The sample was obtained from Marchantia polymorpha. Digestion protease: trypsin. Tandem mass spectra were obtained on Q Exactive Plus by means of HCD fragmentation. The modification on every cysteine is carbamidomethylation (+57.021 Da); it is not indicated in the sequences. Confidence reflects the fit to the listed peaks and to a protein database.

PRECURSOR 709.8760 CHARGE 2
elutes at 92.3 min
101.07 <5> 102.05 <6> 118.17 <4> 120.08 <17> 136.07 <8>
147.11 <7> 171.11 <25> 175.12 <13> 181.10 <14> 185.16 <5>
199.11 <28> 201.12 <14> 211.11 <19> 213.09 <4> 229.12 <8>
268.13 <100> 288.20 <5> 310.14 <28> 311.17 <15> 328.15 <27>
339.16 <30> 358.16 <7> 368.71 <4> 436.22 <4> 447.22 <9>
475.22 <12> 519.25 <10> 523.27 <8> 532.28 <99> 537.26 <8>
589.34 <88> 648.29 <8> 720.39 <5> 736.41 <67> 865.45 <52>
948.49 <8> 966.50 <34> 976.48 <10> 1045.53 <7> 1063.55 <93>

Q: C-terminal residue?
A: Residue: arginine (R).

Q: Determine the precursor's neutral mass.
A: 1417.737 Da, found by subtracting 1.00728 from the m/z and multiplying the difference by 2.

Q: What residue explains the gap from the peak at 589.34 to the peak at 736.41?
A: Between the peaks lies a gap of 147.07, matching phenylalanine (F), for which the residue mass is 147.07.

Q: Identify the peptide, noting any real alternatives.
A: LNGAPTEFPGFIR
Probability correct: 0.98

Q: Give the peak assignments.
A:
175.12 → y1+
288.20 → y2+
589.34 → y5+
736.41 → y6+
368.71 → y6++
865.45 → y7+
966.50 → y8+
1063.55 → y9+
532.28 → y9++
948.49 → y8-H2O+
1045.53 → y9-H2O+
523.27 → y9-H2O++
211.11 → b2-NH3+
268.13 → b3-NH3+
339.16 → b4-NH3+
436.22 → b5-NH3+
537.26 → b6-NH3+
171.11 → internal-PT-CO
181.10 → internal-PT-H2O
199.11 → internal-PT
310.14 → internal-PTE-H2O
328.15 → internal-PTE
475.22 → internal-PTEF
102.05 → immonium E
120.08 → immonium F